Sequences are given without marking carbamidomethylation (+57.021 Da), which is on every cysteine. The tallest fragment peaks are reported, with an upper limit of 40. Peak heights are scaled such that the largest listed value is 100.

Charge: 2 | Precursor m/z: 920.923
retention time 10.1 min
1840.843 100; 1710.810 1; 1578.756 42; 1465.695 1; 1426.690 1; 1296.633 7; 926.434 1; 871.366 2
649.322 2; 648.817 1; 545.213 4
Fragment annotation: 1840.843: prec; 1578.756: y13; 1296.633: y10; 545.213: b5; 926.434: y7-17; 648.817: y10^2
Suggested sequence: MMPGQPQQQQQQQQR (weak, 60%)

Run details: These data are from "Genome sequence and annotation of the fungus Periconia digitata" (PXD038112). organism=Periconia digitata. The sample: strain: Y3 (CNCM I-4278); material: mycelium. Cleavage enzyme: trypsin. Recorded on timsTOF Pro.